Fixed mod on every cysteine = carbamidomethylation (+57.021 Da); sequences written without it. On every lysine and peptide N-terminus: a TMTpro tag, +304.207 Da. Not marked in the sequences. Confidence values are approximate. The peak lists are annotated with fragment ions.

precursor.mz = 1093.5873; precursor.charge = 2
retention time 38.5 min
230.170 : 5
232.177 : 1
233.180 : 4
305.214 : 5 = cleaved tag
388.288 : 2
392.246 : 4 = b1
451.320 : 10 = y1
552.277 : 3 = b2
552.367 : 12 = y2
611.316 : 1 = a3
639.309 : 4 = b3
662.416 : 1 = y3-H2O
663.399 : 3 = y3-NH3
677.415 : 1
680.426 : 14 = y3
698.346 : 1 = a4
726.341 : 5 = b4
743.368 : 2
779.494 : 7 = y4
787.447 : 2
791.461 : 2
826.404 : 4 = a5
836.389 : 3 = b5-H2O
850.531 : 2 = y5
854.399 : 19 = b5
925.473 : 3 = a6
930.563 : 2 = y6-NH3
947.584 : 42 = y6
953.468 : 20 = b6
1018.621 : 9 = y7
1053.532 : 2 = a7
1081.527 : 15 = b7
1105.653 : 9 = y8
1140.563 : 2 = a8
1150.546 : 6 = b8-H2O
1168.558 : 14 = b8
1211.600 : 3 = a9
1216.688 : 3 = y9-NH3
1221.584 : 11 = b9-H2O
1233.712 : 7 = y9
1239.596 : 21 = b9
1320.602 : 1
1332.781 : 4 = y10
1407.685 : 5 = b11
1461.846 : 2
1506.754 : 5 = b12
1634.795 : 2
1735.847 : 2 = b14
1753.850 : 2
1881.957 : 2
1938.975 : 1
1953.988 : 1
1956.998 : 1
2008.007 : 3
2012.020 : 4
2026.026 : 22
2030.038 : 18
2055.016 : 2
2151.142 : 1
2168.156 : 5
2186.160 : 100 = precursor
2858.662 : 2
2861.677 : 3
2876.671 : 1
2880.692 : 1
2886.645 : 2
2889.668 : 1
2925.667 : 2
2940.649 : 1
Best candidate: SCSSQVQSAPAVQTK 99%
Error: -2.6 ppm; Share of listed intensity explained: 79%; Bond coverage: 14 of 14; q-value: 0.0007; Species: Rattus norvegicus; Cleavage: one end was not made by the enzyme; Order not shown by the fragments: none

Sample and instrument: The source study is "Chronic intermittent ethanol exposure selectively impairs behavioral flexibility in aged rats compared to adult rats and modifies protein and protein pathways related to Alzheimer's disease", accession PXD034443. Sample species: Rattus norvegicus. Recorded for this sample: material: hippocampus; time: aged (70 weeks old at start); tmt mix: ethanol gavage and water gavage rats; fraction: 2. Protease: trypsin. MS instrument: Q Exactive HF.